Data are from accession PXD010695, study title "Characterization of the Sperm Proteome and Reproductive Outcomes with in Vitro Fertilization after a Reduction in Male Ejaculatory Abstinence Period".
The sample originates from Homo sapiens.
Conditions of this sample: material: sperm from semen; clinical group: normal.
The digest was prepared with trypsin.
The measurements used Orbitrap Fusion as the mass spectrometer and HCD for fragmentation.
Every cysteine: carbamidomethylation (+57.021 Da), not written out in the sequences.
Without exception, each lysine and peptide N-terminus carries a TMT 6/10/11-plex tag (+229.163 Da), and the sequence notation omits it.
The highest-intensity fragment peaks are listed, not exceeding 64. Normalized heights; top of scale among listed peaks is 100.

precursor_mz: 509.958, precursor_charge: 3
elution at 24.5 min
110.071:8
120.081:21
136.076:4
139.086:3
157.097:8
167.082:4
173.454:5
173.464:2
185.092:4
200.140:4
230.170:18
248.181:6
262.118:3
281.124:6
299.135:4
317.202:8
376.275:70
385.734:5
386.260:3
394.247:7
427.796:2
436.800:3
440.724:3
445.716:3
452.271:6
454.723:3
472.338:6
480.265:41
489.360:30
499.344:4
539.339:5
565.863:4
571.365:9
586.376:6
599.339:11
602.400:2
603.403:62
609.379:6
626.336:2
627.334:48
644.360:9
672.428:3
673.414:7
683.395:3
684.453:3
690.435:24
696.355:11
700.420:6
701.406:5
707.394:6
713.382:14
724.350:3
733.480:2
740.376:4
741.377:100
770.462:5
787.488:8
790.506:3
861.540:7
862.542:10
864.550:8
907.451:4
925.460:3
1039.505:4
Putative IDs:
- SYFNPSNIK, probability 99%
Formula: C65[13C]8H112N14[15N]2O19
Share of listed intensity explained: 78%
Protein match: 1-phosphatidylinositol 4,5-bisphosphate phosphodiesterase zeta-1 (PLCZ1, Q86YW0)
Neutral mass: 1526.852 Da
Order not shown by the fragments: none
Fragment annotation:
110.071:8 unassigned
120.081:21 F immonium
136.076:4 Y immonium
139.086:3 unassigned
157.097:8 internal PS-CO
167.082:4 internal PS-H2O
173.454:5 unassigned
173.464:2 unassigned
185.092:4 internal PS
200.140:4 unassigned
230.170:18 tag ion
248.181:6 unassigned
262.118:3 internal FN
281.124:6 internal NPS-H2O
299.135:4 internal NPS
317.202:8 b1
376.275:70 y1
385.734:5 y5-NH3 2+
386.260:3 unassigned
394.247:7 y5 2+
427.796:2 unassigned
436.800:3 unassigned
440.724:3 unassigned
445.716:3 unassigned
452.271:6 a2
454.723:3 unassigned
472.338:6 y2-NH3
480.265:41 b2
489.360:30 y2
499.344:4 unassigned
539.339:5 unassigned
565.863:4 unassigned
571.365:9 unassigned
586.376:6 y3-NH3
599.339:11 a3
602.400:2 unassigned
603.403:62 y3
609.379:6 unassigned
626.336:2 unassigned
627.334:48 b3
644.360:9 unassigned
672.428:3 y4-H2O
673.414:7 y4-NH3
683.395:3 unassigned
684.453:3 unassigned
690.435:24 y4
696.355:11 unassigned
700.420:6 unassigned
701.406:5 unassigned
707.394:6 unassigned
713.382:14 a4
724.350:3 b4-NH3
733.480:2 unassigned
740.376:4 unassigned
741.377:100 b4
770.462:5 y5-NH3
787.488:8 y5
790.506:3 unassigned
861.540:7 unassigned
862.542:10 unassigned
864.550:8 unassigned
907.451:4 b6-H2O
925.460:3 b6
1039.505:4 b7